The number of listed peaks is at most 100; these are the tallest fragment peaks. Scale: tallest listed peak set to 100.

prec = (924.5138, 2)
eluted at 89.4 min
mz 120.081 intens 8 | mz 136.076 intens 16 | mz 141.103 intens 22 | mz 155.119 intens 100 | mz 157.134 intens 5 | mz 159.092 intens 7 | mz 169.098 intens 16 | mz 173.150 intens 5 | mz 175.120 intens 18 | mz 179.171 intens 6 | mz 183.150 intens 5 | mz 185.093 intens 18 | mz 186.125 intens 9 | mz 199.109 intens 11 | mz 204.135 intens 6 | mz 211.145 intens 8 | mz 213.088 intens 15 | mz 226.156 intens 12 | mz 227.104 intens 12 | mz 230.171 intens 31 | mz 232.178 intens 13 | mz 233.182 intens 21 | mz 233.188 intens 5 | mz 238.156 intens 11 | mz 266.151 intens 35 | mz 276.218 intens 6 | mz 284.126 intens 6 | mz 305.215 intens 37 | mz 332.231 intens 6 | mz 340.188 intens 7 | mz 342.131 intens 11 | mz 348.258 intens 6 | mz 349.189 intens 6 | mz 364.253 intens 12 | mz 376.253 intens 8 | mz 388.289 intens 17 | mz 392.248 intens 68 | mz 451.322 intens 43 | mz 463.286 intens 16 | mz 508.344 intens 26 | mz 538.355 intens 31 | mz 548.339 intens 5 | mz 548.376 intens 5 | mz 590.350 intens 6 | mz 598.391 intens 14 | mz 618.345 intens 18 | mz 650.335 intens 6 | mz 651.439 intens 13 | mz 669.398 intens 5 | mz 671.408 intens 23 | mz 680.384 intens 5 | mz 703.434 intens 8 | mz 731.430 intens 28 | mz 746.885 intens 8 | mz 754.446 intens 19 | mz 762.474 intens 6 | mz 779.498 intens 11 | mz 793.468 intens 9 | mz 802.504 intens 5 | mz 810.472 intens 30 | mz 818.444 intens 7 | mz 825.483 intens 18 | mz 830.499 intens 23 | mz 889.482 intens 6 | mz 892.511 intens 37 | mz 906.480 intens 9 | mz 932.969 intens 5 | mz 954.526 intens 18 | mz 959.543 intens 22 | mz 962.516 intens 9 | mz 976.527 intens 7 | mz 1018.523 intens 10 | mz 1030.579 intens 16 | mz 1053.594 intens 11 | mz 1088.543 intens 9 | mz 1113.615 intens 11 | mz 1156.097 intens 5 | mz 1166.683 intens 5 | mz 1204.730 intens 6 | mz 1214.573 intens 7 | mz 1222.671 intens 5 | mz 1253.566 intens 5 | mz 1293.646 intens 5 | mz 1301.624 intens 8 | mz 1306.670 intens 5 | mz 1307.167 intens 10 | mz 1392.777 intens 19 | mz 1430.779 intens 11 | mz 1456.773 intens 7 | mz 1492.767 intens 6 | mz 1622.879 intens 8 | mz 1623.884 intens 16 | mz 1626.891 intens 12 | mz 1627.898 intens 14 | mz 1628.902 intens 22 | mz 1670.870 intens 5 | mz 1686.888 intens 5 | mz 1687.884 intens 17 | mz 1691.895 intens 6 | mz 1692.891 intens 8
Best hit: (+304.21)-SPELVEAM(+15.99)YGK(+304.21)
ID confidence: secure
Formula: C70[13C]14H136N14[15N]4O25S
Monoisotopic mass: 1846.9996 Da
Backbone bonds with an ion: 9 of 10
Protein match: Ataxin-10 (Atxn10, P28658)
Residues: 227-237
Species: Mus musculus
Fragment assignments: [(136.076, "Y immonium"), (305.215, "whole tag"), (340.188, "int PEL"), (364.253, "a1"), (392.248, "b1"), (451.322, "y1"), (508.344, "y2"), (590.350, "a3"), (618.345, "b3"), (671.408, "y3"), (703.434, "a4"), (731.430, "b4"), (754.446, "y4-CH4SO"), (802.504, "a5"), (818.444, "y4"), (825.483, "y5-CH4SO"), (830.499, "b5"), (889.482, "y5"), (892.511, "precursor-CH4SO(2+)"), (954.526, "y6-CH4SO"), (959.543, "b6"), (1018.523, "y6"), (1030.579, "b7"), (1053.594, "y7-CH4SO"), (1113.615, "b8-CH4SO"), (1166.683, "y8-CH4SO"), (1392.777, "y10-CH4SO"), (1456.773, "y10")]

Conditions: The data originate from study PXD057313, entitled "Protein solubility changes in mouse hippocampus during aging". The origin of the sample is Mus musculus. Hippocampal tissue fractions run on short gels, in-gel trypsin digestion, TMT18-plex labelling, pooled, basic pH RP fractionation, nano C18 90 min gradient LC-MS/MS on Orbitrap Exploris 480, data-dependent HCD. Recorded for this sample: run type: fraction series; material: hippocampus; fraction: 40. The protein sample was treated with trypsin for digestion. Fragmentation was carried out by HCD, with Orbitrap Exploris 480 as the instrument.